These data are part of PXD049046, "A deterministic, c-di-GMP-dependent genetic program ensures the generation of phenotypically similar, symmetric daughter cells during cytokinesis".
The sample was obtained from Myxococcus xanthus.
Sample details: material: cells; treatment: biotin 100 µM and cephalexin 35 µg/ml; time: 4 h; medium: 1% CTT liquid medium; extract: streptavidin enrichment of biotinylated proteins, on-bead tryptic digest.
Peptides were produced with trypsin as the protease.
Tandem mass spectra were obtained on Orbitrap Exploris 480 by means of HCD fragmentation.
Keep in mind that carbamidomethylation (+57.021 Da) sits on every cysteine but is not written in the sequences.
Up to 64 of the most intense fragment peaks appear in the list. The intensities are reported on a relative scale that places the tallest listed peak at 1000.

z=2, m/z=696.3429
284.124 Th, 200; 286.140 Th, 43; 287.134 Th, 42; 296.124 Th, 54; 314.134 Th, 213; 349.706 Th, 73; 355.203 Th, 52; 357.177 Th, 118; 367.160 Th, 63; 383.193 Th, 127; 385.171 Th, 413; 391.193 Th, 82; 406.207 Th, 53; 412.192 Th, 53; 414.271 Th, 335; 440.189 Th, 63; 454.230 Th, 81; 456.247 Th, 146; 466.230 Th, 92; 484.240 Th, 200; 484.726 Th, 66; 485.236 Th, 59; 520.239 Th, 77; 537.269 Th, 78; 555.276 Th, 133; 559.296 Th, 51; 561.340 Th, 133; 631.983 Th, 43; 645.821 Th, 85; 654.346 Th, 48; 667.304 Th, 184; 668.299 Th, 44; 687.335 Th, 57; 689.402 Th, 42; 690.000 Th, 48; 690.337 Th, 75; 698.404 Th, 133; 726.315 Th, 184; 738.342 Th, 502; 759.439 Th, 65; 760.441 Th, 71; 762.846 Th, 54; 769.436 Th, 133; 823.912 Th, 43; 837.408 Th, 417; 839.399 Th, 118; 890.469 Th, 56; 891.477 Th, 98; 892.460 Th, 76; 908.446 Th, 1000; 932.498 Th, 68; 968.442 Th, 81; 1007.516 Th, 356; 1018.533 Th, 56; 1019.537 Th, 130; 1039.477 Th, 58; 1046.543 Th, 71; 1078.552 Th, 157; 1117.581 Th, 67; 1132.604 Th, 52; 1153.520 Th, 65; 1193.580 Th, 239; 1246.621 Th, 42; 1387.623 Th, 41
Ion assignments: y3 +SER = 391.193 | y4 +E = 520.239 | y5 +F = 667.304 | y6 +A = 738.342 | y7 +V = 837.408 | y8 +A = 908.446 | y9 +V = 1007.516 | y10 +A = 1078.552 | y11 +D = 1193.580 | y12^2+ +P = 645.821 | b3 +TPD = 314.134 | b4 +A = 385.171 | b5 +V = 484.240 | b6 +A = 555.276 | b7 +V = 654.346 | y2-NH3 = 287.134 | b3-H2O = 296.124 | b4-H2O = 367.160 | b5-H2O = 466.230 | b6-H2O = 537.269 | a3 = 286.140 | a4 = 357.177 | a5 = 456.247 | precursor-H2O^2+ = 687.335 | int(PDA) = 284.124 | int(PDAV) = 383.193 | int(PDAVA) = 454.230
Best match: TPDAVAVAFESER
Assignment confidence: 0.99
Modified residues: none
Molecular formula: C60H94N16O22
Theoretical neutral mass: 1390.6729 Da
Precursor error: -1.2 ppm
Explained intensity: 64%
Bonds covered: 10 of 12
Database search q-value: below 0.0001
From protein: Non-ribosomal peptide synthetase/polyketide synthase (MXAN_3779, Q1D5W2)
Order not fixed by the main ion series: S11-R13